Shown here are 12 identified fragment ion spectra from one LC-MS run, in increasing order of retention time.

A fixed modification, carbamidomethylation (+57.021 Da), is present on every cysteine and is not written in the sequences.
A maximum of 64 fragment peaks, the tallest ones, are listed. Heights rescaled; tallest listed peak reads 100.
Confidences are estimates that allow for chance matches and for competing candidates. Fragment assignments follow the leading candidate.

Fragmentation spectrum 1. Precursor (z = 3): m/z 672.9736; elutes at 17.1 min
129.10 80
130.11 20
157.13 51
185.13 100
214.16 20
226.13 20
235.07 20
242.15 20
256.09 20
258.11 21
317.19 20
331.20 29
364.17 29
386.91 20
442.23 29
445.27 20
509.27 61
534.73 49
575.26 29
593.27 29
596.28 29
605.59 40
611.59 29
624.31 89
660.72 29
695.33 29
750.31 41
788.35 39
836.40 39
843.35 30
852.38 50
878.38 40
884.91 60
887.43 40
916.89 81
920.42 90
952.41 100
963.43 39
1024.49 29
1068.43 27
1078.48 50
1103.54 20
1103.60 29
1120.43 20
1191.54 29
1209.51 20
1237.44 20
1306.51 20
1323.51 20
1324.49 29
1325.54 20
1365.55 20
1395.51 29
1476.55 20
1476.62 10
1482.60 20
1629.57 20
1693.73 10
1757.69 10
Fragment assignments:
129.10  y1-H2O
157.13  a2
185.13  b2
442.23  b4
509.27  y4
611.59  y15+++
624.31  y5
695.33  y6
788.35  y13++
843.35  y14-H2O++
852.38  y14++
916.89  y15++
952.41  y16++
1191.54  b10
Top candidate: LAEQAERYDDMADSM(+15.99)KK, almost certain
Elemental formula: C82H133N23O32S2 | Share of listed intensity explained: 39% | Cleavages seen: 8 of 16

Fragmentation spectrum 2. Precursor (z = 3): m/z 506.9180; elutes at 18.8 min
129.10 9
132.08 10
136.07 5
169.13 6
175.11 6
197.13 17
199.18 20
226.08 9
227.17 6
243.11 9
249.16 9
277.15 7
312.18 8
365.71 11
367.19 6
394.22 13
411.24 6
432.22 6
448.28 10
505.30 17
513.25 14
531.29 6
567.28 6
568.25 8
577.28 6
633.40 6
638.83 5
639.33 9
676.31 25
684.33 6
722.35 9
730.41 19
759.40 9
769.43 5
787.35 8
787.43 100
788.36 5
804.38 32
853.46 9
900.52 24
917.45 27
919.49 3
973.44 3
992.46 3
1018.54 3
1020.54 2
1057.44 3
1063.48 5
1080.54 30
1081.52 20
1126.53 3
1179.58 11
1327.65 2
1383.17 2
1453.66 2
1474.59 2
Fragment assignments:
136.07  Imm-Y
226.08  b2-NH3
243.11  b2
312.18  y2
513.25  y4
638.83  y10++
676.31  y5
787.35  y6-NH3
804.38  y6
917.45  y7
1063.48  y8-NH3
1179.58  y9
Top candidate: NQPVYIQYSNHR, almost certain
Elemental formula: C67H99N21O20 | Share of listed intensity explained: 25% | Cleavages seen: 7 of 11

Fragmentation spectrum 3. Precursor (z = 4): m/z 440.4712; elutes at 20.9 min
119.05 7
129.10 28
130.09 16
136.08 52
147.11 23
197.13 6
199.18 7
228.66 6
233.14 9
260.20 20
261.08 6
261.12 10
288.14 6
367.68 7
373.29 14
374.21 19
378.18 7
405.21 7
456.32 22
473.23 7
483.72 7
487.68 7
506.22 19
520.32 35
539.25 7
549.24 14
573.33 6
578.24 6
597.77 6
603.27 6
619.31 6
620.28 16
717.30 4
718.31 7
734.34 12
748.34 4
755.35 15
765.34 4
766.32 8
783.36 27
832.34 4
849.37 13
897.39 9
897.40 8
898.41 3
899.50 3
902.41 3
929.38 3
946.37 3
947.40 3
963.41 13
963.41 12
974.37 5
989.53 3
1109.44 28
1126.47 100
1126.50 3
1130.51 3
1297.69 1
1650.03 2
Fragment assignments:
129.10  y1-H2O
130.09  y1-NH3
136.08  Imm-Y
147.11  y1
260.20  y2
261.08  b2-NH3
373.29  y3
374.21  int. IM(+15.99)L
456.32  y4-CH4SO
506.22  b8++
520.32  y4
549.24  b4
578.24  int. PHNND
620.28  b10++
765.34  b6-H2O
766.32  b6-NH3
783.36  b6
897.40  b7
1109.44  b9-NH3
1126.47  b9
Top candidate: YNDRPHNNDIM(+15.99)LIK, almost certain
Elemental formula: C75H119N23O24S | Share of listed intensity explained: 65% | Cleavages seen: 9 of 13

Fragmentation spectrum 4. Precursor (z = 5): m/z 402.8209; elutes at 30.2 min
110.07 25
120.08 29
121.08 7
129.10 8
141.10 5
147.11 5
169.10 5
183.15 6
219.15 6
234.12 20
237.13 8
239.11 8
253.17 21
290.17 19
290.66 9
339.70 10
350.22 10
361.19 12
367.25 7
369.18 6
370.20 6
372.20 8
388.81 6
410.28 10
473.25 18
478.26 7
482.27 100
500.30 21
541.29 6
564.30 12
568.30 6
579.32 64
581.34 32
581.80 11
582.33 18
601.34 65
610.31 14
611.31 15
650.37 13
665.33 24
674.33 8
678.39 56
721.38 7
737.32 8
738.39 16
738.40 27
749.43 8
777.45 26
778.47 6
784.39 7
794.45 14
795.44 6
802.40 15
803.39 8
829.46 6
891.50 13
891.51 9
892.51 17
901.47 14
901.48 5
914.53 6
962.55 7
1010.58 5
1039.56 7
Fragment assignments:
110.07  Imm-H
120.08  Imm-F
141.10  a2
147.11  y1
169.10  b2
500.30  y4-CH4SO
564.30  y4
581.80  y9++
601.34  y5-CH4SO
650.37  b6
665.33  y5
738.40  y6-CH4SO
749.43  b7
784.39  y6-H2O
802.40  y6
901.47  y7
962.55  b9
Top candidate: APIRPDVVNFVHTNM(+15.99)RK, almost certain
Elemental formula: C88H144N28O24S | Share of listed intensity explained: 30% | Cleavages seen: 10 of 16

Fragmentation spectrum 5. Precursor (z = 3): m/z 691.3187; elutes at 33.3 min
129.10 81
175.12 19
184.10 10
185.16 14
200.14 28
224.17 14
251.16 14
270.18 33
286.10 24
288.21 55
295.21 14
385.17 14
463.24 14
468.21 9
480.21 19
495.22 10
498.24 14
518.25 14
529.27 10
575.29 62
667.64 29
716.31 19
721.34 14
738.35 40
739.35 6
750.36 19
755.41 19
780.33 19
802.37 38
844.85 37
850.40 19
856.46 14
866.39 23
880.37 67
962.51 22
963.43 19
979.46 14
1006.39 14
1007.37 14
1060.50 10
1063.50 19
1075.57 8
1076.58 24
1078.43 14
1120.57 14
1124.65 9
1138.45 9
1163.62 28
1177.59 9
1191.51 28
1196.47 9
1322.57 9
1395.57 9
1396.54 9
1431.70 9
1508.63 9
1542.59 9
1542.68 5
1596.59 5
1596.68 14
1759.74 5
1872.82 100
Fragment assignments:
129.10  y1-H2O
200.14  b2
295.21  b3-H2O
480.21  y4
667.64  y17+++
716.31  y12++
780.33  y13++
844.85  y14++
880.37  y15++
963.43  b17++
1759.74  y15
1872.82  y16
Top candidate: AKLAEQAERYDDMADSMK, highly likely
Elemental formula: C85H138N24O32S2 | Share of listed intensity explained: 34% | Cleavages seen: 8 of 17

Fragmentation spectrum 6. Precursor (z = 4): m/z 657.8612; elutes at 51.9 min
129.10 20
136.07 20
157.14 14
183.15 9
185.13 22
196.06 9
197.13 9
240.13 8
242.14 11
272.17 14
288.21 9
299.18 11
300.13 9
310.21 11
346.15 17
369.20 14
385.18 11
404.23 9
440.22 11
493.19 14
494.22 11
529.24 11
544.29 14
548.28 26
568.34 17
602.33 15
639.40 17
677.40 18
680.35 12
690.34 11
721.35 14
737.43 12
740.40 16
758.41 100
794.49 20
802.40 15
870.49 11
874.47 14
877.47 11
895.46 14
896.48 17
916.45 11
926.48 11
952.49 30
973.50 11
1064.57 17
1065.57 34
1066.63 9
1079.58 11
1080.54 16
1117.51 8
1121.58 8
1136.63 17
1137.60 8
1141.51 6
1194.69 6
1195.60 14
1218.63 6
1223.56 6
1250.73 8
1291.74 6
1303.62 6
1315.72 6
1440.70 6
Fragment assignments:
157.14  a2
185.13  b2
300.13  int. NGGA
548.28  y6
740.40  y8-H2O
758.41  y8
877.47  y9-H2O
895.46  y9
952.49  y10
1065.57  y11
1136.63  y12
1137.60  y24++
1218.63  b27-H2O++
Top candidate: ALGLDPAKTNVNGGAIAIGHPLGASGTR, highly likely
Elemental formula: C113H190N36O36 | Share of listed intensity explained: 34% | Cleavages seen: 8 of 27

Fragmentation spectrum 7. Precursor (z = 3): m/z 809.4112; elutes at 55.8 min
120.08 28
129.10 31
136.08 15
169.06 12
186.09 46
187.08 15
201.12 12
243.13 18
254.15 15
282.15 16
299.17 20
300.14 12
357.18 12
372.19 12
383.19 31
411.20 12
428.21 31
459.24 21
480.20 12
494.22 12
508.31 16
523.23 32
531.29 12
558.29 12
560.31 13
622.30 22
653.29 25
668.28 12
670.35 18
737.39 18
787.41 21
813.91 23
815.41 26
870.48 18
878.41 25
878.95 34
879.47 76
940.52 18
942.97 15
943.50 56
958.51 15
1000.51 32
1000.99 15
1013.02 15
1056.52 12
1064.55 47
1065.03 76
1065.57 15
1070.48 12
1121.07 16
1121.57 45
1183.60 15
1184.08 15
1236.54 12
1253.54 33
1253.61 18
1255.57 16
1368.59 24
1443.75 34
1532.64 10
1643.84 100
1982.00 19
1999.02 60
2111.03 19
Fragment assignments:
129.10  y1-H2O
186.09  b2
201.12  y2-NH3
282.15  b3-NH3
299.17  b3
428.21  b4
653.29  b6-NH3
813.91  y15-NH3++
878.95  y16++
940.52  y9-H2O
942.97  y17++
1064.55  y19++
1121.07  y20++
1443.75  y13
1643.84  y15
1982.00  y18-NH3
1999.02  y18
2111.03  y19-NH3
Top candidate: ANLENQIAEAEERGELAVRDAK, highly likely
Elemental formula: C100H168N32O38 | Share of listed intensity explained: 36% | Cleavages seen: 7 of 21

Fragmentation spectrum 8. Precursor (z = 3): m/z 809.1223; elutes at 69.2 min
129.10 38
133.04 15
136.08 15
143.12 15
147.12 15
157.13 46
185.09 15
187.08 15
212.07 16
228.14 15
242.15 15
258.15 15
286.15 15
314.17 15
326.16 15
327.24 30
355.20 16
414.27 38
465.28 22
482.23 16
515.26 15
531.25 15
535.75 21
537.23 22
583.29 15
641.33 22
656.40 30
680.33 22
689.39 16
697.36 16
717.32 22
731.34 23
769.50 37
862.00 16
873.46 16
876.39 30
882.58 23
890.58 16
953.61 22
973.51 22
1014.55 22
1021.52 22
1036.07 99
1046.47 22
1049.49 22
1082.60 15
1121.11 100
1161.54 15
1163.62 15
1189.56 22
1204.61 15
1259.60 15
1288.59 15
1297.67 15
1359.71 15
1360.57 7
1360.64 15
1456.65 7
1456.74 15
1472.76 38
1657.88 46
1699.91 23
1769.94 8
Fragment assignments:
129.10  y1-H2O
157.13  a2
242.15  b3
258.15  int. GIS
314.17  int. IEA
414.27  y4
656.40  y6
769.50  y7
862.00  y15++
882.58  y8
953.61  y9
973.51  b9
1036.07  y18++
1121.11  y20++
1472.76  b13
1769.94  b16
Top candidate: AIGISNFNREQIEAILNKPGLK, highly likely
Elemental formula: C108H181N31O32 | Share of listed intensity explained: 40% | Cleavages seen: 10 of 21

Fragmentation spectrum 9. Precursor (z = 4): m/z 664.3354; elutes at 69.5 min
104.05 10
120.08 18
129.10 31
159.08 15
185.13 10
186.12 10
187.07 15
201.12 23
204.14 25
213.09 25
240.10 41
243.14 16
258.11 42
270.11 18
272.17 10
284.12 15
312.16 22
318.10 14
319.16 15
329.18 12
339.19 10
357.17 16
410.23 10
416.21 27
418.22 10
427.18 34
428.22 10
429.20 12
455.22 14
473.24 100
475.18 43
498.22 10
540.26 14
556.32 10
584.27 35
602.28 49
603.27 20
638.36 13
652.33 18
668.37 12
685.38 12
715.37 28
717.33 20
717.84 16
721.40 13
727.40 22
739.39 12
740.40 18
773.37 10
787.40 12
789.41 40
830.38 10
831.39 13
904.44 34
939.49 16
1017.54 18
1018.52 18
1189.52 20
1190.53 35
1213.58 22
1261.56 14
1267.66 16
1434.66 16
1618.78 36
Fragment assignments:
120.08  Imm-F
186.12  y2-H2O
187.07  b2
204.14  y2
270.11  int. GPD
284.12  int. APD
312.16  int. PDV
319.16  y3
416.21  y4
427.18  int. PDVD
429.20  b4
455.22  y5-H2O
473.24  y5
475.18  int. PDFD
584.27  y6-H2O
602.28  y6
638.36  b6-H2O
715.37  y7
727.40  b7
830.38  y8
939.49  b9
1018.52  b19-NH3++
1189.52  y11
Top candidate: ADIEVKAPDVDIKAPDFDIEGPDGK, almost certain
Elemental formula: C117H184N28O42 | Share of listed intensity explained: 44% | Cleavages seen: 12 of 24

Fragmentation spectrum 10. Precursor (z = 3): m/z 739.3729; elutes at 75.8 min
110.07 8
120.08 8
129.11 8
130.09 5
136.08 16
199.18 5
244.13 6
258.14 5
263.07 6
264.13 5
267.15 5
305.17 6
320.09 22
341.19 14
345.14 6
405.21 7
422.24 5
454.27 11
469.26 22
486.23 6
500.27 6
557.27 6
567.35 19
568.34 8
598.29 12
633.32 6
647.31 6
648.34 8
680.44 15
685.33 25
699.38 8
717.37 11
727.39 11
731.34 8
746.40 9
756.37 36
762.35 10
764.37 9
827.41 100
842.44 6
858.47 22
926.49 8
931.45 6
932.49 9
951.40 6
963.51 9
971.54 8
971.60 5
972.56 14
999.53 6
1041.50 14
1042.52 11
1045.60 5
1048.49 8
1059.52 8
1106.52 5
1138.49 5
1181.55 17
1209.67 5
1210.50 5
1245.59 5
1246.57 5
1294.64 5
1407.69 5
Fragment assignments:
120.08  Imm-F
136.08  Imm-Y
263.07  int. M(+15.99)D
264.13  a3
305.17  y2-NH3
320.09  int. GM(+15.99)D
341.19  int. PDK
469.26  y3
567.35  int. PDKII
685.33  y5
727.39  b7-H2O
756.37  y6
827.41  y7
858.47  b8
926.49  y8
1041.50  y9
1294.64  y12-CH4SO
Top candidate: AGYPDKIIIGM(+15.99)DVAASEFFR, highly likely
Elemental formula: C101H154N24O30S | Share of listed intensity explained: 49% | Cleavages seen: 7 of 19

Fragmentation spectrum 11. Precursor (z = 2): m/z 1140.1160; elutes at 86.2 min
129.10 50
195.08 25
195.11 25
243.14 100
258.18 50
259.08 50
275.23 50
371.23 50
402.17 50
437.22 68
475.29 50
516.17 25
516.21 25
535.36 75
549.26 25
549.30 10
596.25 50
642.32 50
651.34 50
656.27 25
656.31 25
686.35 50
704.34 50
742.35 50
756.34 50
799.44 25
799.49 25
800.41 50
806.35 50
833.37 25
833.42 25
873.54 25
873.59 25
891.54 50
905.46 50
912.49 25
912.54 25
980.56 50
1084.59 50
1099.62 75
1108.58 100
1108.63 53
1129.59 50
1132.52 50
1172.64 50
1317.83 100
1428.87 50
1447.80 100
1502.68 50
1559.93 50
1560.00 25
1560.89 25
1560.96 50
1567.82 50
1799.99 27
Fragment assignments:
129.10  y1-H2O
258.18  y2-NH3
535.36  y4
833.37  b7
873.54  y7-NH3
1132.52  b10
1559.93  y13
Top candidate: SDLEM(+15.99)QIEGLKEELIFLKK, highly likely
Elemental formula: C102H171N23O33S | Share of listed intensity explained: 13% | Cleavages seen: 4 of 18

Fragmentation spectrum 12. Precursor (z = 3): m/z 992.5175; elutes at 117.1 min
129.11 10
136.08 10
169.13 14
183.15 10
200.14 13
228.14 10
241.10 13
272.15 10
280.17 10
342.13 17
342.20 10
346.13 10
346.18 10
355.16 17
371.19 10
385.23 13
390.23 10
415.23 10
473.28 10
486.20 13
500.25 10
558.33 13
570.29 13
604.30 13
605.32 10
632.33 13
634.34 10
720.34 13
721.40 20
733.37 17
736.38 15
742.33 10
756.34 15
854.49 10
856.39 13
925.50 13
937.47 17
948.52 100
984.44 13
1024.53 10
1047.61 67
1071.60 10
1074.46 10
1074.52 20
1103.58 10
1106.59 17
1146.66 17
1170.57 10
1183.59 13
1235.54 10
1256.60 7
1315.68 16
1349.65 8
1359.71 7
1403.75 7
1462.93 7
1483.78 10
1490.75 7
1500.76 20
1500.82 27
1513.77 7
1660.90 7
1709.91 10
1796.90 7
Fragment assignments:
136.08  Imm-Y
346.18  a3
355.16  int. PEQ
385.23  y3-NH3
558.33  y5
570.29  b5
721.40  y6
733.37  b6
948.52  y9
1047.61  y10
1146.66  y11
1315.68  b11
1403.75  y13
1483.78  y14-NH3
1500.82  y14
Top candidate: LMEPVYLVEIQCPEQVVGGIYGVLNR, highly likely
Elemental formula: C134H215N33O39S2 | Share of listed intensity explained: 39% | Cleavages seen: 10 of 25

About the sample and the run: Sampled organism(s): Cyprinus carpio. Sample conditions: material: skin mucus; treatment: Ichthyophthirius multifiliis exposure by cohabitation; time: 1 day post-exposure; group: exposed 1 day. The proteins were cleaved with trypsin. Acquisition instrument: TripleTOF 5600.